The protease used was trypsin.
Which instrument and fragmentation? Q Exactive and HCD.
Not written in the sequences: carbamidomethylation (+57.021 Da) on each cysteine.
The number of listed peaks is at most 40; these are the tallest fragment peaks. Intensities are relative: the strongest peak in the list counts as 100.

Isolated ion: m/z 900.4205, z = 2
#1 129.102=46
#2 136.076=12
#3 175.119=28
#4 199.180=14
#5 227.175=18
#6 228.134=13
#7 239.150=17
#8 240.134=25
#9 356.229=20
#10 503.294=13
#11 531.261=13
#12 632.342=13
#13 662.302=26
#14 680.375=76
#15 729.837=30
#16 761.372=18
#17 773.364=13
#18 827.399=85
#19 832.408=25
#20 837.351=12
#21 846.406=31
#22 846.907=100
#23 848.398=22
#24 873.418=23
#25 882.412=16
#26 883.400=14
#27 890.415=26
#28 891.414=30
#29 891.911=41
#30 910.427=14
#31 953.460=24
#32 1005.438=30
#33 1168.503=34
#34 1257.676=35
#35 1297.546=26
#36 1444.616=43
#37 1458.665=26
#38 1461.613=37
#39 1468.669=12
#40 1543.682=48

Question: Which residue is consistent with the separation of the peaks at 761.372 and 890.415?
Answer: It works out to 129.043, which fits glutamate (E) (residue mass 129.043).

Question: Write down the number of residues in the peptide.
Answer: 14 residues.

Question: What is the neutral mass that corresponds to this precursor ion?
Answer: 1798.826 Da, where the mass equals 2 times (m/z − 1.00728).

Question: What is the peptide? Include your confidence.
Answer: KQVFEYDEVMNNQR - almost certain, 99%

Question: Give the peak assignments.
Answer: 136.076 = imm Y; 175.119 = y1; 228.134 = internal QV; 239.150 = b2-H2O; 240.134 = b2-NH3; 356.229 = b3; 503.294 = b4; 531.261 = y4; 632.342 = b5; 662.302 = y5; 761.372 = y6; 890.415 = y7; 891.414 = p-H2O^2; 891.911 = p-NH3^2; 910.427 = b7; 1005.438 = y8; 1168.503 = y9; 1297.546 = y10; 1444.616 = y11; 1543.682 = y12

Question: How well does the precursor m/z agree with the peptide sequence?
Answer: The calculated m/z is 900.4227, so the error is -2.4 ppm.

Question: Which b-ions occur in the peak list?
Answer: b3, b4, b5 and b7.

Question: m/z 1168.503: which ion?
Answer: For m/z 1168.503, the assignment is y9: the last 9 residues (YDEVMNNQR), charge 1+.